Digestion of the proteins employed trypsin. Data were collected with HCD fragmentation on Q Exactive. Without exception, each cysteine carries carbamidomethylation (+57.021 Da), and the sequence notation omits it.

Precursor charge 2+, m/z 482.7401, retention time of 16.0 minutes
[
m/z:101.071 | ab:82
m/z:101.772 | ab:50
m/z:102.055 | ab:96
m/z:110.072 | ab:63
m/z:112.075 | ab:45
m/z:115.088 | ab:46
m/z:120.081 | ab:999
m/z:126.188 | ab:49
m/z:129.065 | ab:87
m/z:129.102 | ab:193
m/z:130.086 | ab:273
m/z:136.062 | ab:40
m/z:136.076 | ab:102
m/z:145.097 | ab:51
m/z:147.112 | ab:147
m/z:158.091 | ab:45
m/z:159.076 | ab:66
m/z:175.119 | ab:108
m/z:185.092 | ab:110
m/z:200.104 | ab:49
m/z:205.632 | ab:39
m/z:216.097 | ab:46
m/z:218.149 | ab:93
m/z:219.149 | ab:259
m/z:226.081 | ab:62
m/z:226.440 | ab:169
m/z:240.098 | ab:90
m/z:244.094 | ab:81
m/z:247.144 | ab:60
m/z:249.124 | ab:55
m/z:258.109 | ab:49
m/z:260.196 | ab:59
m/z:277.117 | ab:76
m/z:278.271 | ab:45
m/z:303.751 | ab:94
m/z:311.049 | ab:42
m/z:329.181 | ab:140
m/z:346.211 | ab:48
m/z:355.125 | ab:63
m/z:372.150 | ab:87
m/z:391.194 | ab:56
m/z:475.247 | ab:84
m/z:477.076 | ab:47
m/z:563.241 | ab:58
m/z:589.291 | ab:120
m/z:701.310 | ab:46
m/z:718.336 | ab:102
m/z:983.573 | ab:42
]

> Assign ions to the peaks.
147.11 (y1 +K); 218.15 (y2 +A); 346.21 (y3 +Q); 475.25 (y4 +E); 589.29 (y5 +N); 718.34 (y6 +E); 247.14 (b2 +VF); 129.10 (y1-H2O); 130.09 (y1-NH3); 329.18 (y3-NH3); 701.31 (y6-NH3); 219.15 (a2); 200.10 (internal-QA); 216.10 (internal-EN-CO); 226.08 (internal-EN-H2O); 240.10 (internal-EQ-H2O); 244.09 (internal-EN); 249.12 (internal-FE-CO); 258.11 (internal-EQ); 277.12 (internal-FE); 372.15 (internal-NEQ); 101.07 (immonium Q); 102.06 (immonium E); 120.08 (immonium F)

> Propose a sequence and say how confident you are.
VFENEQAK
Confidence: confident